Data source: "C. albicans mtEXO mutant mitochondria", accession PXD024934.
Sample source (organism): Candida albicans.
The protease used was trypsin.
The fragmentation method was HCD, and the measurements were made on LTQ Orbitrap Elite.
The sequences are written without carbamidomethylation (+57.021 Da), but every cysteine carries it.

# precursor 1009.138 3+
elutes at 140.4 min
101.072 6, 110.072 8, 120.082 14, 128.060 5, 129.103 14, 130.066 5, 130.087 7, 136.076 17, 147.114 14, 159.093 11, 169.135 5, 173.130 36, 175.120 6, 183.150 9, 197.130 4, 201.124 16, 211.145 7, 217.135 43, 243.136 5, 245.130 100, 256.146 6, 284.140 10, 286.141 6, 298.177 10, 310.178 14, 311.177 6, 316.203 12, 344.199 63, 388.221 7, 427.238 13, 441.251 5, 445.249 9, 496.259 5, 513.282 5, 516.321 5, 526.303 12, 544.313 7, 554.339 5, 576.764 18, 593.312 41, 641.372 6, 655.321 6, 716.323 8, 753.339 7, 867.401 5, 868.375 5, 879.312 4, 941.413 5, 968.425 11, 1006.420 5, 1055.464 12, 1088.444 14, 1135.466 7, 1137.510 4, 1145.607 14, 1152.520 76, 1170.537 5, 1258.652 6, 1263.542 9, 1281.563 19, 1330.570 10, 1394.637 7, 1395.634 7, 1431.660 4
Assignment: TVPFVPISGWNGDNM[+15.9949]IEPSTNCPWYK, probability 0.95
PTMs: oxidation on M15; Molecular formula: C137H197N33O41S2; Calculated mass: 3024.3786 Da; Explained intensity: 82%; Measured neutral mass: 3024.392 Da
Peak identities: 147.11 is y1; 310.18 is y2; 496.26 is y3; 593.31 is y4; 753.34 is y5; 968.43 is y7; 1055.46 is y8; 1152.52 is y9; 576.76 is y9^2; 1281.56 is y10; 1394.64 is y11; 201.12 is b2; 298.18 is b3; 445.25 is b4; 544.31 is b5; 641.37 is b6; 129.10 is y1-18; 130.09 is y1-17; 1263.54 is y10-18; 427.24 is b4-18; 526.30 is b5-18; 173.13 is a2; 516.32 is a5; 169.14 is internal VP-28; 183.15 is internal PI-28; 197.13 is internal VP; 211.15 is internal PI; 217.14 is internal PF-28; 243.14 is internal IE; 245.13 is internal PF; 256.15 is internal PW-28; 284.14 is internal PW; 286.14 is internal PST; 344.20 is internal VPF; 441.25 is internal PFVP; 554.34 is internal PFVPI; 655.32 is internal PISGWN; 120.08 is imm. F; 136.08 is imm. Y; 159.09 is imm. W; 1395.63 is y11 isotope